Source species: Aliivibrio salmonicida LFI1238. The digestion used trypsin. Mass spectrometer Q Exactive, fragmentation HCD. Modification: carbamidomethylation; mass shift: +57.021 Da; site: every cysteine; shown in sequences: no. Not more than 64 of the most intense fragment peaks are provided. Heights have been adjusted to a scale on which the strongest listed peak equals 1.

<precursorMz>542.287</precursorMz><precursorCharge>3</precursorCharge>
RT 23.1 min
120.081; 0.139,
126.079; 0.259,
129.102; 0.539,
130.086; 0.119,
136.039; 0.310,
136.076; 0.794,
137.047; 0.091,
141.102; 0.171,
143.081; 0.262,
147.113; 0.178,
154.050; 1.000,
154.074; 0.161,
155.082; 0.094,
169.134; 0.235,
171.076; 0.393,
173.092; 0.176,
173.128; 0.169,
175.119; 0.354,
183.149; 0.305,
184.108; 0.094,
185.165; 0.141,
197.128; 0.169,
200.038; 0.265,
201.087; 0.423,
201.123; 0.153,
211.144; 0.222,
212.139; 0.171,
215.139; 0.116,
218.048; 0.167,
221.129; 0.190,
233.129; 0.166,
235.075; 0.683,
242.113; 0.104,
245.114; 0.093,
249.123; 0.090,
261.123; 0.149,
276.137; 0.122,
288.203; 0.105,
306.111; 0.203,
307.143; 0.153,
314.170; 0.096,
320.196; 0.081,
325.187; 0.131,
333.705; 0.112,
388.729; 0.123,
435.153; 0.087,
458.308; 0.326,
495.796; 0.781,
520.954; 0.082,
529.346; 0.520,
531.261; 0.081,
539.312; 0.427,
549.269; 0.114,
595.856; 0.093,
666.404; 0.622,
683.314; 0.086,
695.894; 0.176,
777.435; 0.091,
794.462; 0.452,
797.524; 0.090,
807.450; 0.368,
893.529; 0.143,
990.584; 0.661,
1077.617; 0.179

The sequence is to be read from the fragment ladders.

Precursor: m/z 542.287; charge: 3+; neutral mass: 1623.839 Da.

y ions: C-terminus first, starting mass water plus a proton (19.018):
y1 175.119: +156.101 = R
y2 288.203: +113.084 = L/I
y4 458.308: +170.105 = a gap that could be A + V, or G + L/I
y5 529.346: +71.038 = A
y6 666.404: +137.058 = H
y7 794.462: +128.058 = Q
y8 893.529: +99.067 = V
y9 990.584: +97.055 = P
y10 1077.617: +87.033 = S
Last y -> MH+ (whole peptide): 547.23 = residues not identified by this step

The b series is read from the N-terminus and starts from a proton (1.007):
b2 235.075: +234.068 = a gap that could be M(+15.99) + S
b3 306.111: +71.036 = A
b4 435.153: +129.042 = E

Between the cleavages of b 435.153 and y 1077.617, by the precursor mass: 113.08 = L/I

These singly charged ions give only part of the sequence: (234.068 Da)AELSPVQHA(170.105 Da)LR. L stands for leucine or isoleucine, which have the same mass.

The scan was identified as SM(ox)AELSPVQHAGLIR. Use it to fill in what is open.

SM(ox) weighs 234.067, for the gap of 234.068.
GL weighs 170.106, for the gap of 170.105.
Peptide mass: 1623.840 Da (calculated).

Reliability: 0.99
Fragment assignments:
171.076: b2-CH4SO
175.119: y1
235.075: b2
242.113: b3-CH4SO
288.203: y2
306.111: b3
314.170: int AEL
325.187: int PVQ
333.705: y6(2+)
435.153: b4
458.308: y4
495.796: y9(2+)
520.954: prec-CH4SO(3+)
529.346: y5
539.312: y10(2+)
595.856: y11(2+)
666.404: y6
695.894: y13(2+)
777.435: y7-NH3
794.462: y7
893.529: y8
990.584: y9
1077.617: y10